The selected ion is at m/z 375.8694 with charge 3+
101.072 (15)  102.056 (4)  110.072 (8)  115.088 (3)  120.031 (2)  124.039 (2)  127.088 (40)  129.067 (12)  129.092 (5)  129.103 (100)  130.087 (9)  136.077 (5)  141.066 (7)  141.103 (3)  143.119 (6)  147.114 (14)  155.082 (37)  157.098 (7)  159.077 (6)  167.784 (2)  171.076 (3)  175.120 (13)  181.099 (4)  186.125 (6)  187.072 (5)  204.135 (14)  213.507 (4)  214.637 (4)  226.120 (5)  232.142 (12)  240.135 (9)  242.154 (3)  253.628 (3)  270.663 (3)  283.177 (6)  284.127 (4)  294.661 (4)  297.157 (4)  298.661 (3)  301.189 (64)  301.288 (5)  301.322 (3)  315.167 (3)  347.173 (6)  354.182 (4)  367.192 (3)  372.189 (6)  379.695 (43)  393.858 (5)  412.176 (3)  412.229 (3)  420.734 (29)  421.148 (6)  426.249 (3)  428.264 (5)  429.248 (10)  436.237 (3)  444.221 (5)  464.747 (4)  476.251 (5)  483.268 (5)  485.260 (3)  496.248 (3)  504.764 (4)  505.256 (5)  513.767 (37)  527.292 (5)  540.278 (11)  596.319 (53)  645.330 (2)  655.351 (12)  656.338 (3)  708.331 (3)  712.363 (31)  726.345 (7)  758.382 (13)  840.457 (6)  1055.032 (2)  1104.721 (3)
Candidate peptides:
  VGEKGPEGAPGK, firm, 99%
Mods: none | Elemental formula: C48H80N14O17 | Monoisotopic mass: 1124.5826 Da | Precursor mass error: +3.4 ppm | Matched intensity: 63% | Cleavages seen: 9 of 11 | Species: Homo sapiens | Specificity: one end was not made by the enzyme | Order not shown by the fragments: P6-E7, G8-A9
Peaks accounted for: 129.103 is a2 | 301.189 is y3 | 127.088 is int. GP-CO | 155.082 is int. GP | 513.767 is y11^2+ | 712.363 is y8 | 420.734 is y9^2+ | 101.072 is int. GA-CO | 204.135 is y2 | 147.114 is y1 | 655.351 is y7 | 129.067 is int. GA | 540.278 is y6-H2O | 429.248 is y5 | 130.087 is y1-NH3 | 157.098 is b2 | 372.189 is int. GEKG | 283.177 is y3-H2O | 840.457 is y9 | 159.077 is int. GE-CO | 186.125 is y2-H2O | 476.251 is y10-H2O^2+ | 505.256 is y11-NH3^2+ | 187.072 is int. GE | 226.120 is int. GAP | 284.127 is int. GPE | 504.764 is y11-H2O^2+ | 102.056 is immonium E | 297.157 is int. GEK-H2O | 315.167 is int. GEK | 485.260 is y10^2+

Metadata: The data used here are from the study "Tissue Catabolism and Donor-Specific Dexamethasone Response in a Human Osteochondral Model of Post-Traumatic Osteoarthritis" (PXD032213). The biological material was derived from Homo sapiens. Digestion protease: trypsin. Mass spectrometer: Q Exactive HF-X. Fragmentation method: HCD.